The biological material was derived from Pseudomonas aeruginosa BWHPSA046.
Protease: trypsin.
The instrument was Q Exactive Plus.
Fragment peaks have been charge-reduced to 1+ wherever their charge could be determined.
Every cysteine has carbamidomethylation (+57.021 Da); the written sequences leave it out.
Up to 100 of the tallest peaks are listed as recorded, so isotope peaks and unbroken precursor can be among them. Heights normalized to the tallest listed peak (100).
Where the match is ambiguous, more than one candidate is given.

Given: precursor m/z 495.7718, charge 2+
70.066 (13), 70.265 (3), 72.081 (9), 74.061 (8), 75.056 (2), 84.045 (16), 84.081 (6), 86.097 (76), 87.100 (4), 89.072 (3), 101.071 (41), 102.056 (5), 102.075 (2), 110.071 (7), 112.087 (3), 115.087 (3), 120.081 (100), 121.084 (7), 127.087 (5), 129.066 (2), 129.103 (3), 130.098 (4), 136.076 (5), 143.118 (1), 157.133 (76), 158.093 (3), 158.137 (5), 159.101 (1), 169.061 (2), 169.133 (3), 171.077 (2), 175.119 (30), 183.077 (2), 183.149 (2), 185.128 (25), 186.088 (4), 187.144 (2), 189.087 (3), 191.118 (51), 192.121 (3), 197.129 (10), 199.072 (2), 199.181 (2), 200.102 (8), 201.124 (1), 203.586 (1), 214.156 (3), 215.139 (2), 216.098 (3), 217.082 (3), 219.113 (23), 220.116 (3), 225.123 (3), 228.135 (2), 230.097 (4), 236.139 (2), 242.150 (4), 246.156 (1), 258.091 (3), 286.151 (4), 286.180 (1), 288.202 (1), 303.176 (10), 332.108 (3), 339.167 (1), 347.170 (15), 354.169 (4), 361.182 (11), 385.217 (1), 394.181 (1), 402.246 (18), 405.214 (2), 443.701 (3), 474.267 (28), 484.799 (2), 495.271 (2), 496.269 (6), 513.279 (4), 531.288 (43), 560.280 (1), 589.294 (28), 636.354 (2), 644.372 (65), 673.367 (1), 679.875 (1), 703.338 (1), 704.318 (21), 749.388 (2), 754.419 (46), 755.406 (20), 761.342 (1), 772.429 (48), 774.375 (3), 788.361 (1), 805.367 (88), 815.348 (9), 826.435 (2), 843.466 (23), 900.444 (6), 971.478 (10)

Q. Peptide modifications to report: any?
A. No reportable modification.

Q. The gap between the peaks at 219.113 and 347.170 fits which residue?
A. It works out to 128.057, which fits glutamine (Q) (residue mass 128.059).

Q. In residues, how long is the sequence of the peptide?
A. 8 residues in total.

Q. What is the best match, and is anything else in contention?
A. FAQLEVQR (99%)

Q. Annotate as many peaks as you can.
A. 120.081 imm F, 86.097 imm L/I, 644.372 y5, 191.118 a2, 772.429 y6, 754.419 y6-H2O, 531.288 y4, 101.071 imm Q, 175.119 y1, 589.294 b5, 843.466 y7, 219.113 b2, 755.406 y6-NH3, 402.246 y3, 84.045 imm E-H2O, 347.170 b3, 303.176 y2, 72.081 imm V, 200.102 int AQ, 121.084 imm F isotope, 102.056 imm E, 286.151 y2-NH3, 242.150 int QL, 513.279 y4-H2O, 87.100 imm L/I isotope, 192.121 a2 isotope, 158.093 y1-NH3, 112.087 imm R-NH3, 214.156 int QL-CO, 220.116 b2 isotope, 102.075 imm Q isotope, 826.435 y7-NH3, 228.135 int VQ, 385.217 y3-NH3